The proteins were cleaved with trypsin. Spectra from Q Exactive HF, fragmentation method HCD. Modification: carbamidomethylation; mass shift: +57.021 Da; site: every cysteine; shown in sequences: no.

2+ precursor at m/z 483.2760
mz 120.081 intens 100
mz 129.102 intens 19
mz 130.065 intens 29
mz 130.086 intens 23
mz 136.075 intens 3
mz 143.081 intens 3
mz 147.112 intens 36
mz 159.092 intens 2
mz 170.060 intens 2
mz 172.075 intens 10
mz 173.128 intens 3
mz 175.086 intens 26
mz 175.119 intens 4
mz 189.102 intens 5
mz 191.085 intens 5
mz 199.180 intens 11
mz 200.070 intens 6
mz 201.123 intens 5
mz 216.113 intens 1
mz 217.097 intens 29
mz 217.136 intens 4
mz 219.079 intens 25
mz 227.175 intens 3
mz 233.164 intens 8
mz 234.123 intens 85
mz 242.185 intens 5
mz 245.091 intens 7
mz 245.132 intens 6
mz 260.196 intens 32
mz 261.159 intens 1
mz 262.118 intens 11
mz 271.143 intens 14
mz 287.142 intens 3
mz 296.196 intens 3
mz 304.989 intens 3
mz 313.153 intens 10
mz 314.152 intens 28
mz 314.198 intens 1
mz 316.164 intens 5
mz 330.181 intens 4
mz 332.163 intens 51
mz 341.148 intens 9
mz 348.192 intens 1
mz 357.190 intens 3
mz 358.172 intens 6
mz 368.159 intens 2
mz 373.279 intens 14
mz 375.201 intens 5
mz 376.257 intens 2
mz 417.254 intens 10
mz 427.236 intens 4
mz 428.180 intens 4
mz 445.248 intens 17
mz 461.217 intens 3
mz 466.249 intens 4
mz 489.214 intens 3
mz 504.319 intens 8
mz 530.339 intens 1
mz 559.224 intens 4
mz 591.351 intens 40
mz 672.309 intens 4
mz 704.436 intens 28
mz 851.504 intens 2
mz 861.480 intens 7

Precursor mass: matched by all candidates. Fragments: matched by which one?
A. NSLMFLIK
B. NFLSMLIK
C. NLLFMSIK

B, that is, NFLSMLIK.

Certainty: 99%
Labelled peaks: 147.112: y(1)+ | 260.196: y(2)+ | 373.279: y(3)+ | 504.319: y(4)+ | 591.351: y(5)+ | 704.436: y(6)+ | 851.504: y(7)+ | 262.118: b(2)+ | 375.201: b(3)+ | 129.102: y(1)-H2O+ | 130.086: y(1)-NH3+ | 242.185: y(2)-H2O+ | 417.254: y(7)-H2O++ | 245.091: b(2)-NH3+ | 357.190: b(3)-H2O+ | 358.172: b(3)-NH3+ | 234.123: a(2)+ | 173.128: int(LS-CO) | 191.085: int(SM-CO) | 199.180: int(LI-CO) | 201.123: int(LS) | 217.136: int(ML-CO) | 219.079: int(SM) | 227.175: int(LI) | 233.164: int(FL-CO) | 245.132: int(ML) | 261.159: int(FL) | 314.152: int(LSM-H2O) | 330.181: int(FLS-H2O) | 332.163: int(LSM) | 348.192: int(FLS) | 445.248: int(LSML) | 120.081: imm. F